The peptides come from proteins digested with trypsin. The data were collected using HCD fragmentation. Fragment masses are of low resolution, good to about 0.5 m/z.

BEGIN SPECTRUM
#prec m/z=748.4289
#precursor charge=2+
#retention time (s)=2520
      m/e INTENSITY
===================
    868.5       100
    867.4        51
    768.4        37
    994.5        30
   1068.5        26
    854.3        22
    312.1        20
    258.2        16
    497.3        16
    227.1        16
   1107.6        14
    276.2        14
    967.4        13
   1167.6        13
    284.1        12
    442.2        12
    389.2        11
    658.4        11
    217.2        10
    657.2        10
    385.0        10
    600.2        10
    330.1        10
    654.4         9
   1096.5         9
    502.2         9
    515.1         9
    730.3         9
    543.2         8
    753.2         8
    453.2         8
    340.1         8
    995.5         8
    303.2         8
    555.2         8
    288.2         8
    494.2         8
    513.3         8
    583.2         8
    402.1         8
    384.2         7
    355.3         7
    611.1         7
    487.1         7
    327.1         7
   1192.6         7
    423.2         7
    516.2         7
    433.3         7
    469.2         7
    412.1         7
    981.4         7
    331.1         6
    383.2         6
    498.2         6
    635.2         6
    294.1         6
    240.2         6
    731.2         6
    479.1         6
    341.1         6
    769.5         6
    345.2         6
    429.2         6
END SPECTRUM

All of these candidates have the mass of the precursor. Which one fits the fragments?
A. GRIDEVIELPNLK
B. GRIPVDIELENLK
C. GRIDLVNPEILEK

C, sequence GRIDLVNPEILEK.

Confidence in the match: confident
Fragment ions: 258.2 y2-H2O | 276.2 y2 | 327.1 b3 | 389.2 y3 | 442.2 b4 | 502.2 y4 | 555.2 b5 | 654.4 b6 | 768.4 b7 | 769.5 b7 isotope | 994.5 b9 | 995.5 b9 isotope | 1107.6 b10 | 1192.6 a11